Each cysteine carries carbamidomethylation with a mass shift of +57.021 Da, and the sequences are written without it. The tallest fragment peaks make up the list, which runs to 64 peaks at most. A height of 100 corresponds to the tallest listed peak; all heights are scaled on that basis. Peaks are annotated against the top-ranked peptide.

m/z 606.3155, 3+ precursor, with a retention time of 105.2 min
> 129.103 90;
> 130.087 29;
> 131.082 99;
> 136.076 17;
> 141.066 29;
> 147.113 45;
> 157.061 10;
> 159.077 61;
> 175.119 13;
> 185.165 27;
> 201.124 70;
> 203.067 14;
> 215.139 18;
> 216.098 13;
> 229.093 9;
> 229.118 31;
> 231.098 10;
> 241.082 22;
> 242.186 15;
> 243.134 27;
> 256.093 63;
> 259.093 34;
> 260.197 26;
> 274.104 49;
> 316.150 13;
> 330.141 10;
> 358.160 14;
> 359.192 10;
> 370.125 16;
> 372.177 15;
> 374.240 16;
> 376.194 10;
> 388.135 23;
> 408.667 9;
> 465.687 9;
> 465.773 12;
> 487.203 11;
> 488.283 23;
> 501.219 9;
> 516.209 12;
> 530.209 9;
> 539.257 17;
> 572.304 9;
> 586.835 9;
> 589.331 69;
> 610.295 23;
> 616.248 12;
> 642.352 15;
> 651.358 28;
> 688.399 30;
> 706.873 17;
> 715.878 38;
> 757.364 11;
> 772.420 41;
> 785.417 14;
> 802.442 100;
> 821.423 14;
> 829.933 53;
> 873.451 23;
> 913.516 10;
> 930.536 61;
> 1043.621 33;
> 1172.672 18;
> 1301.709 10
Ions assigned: 147.113 = y1 +K, 260.197 = y2 +L, 374.240 = y3 +N, 488.283 = y4 +N, 589.331 = y5 +T, 688.399 = y6 +V, 802.442 = y7 +N, 930.536 = y8 +K, 465.773 = y8^2, 1043.621 = y9 +L, 1172.672 = y10 +E, 586.835 = y10^2, 1301.709 = y11 +E, 651.358 = y11^2, 715.878 = y12^2 +E, 772.420 = y13^2 +L, 829.933 = y14^2 +D, 873.451 = y15^2 +S, 159.077 = b2 +AS, 274.104 = b3 +D, 129.103 = y1-18, 130.087 = y1-17, 242.186 = y2-18, 572.304 = y5-17, 785.417 = y7-17, 913.516 = y8-17, 642.352 = y11-18^2, 706.873 = y12-18^2, 821.423 = y14-17^2, 141.066 = b2-18, 256.093 = b3-18, 131.082 = a2, 201.124 = int. VT, 203.067 = int. SD, 215.139 = int. LE-28, 216.098 = int. TN, 229.093 = int. NN, 229.118 = int. DL, 231.098 = int. EE-28, 241.082 = int. EE-18, 243.134 = int. LE, 259.093 = int. EE, 316.150 = int. SDL, 330.141 = int. TNN, 358.160 = int. DLE, 370.125 = int. EEE-18, 372.177 = int. LEE, 388.135 = int. EEE, 487.203 = int. DLEE, 501.219 = int. LEEE
Candidate: ASDLEEELKNVTNNLK
Match probability: 0.99
Mods: none
Calculated mass: 1815.9214 Da
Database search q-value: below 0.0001
From protein: Tropomyosin alpha-1 chain (tpm4a, A0A8C4DGC8)
Protein's organism: Dicentrarchus labrax
Residues the ladder does not order: none

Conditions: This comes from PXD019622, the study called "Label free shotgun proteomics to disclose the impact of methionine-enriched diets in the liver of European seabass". Organism(s): Dicentrarchus labrax. Sample conditions: material: liver; time: 85 days of feeding. For digestion, trypsin was used. The peptides were measured on Q Exactive.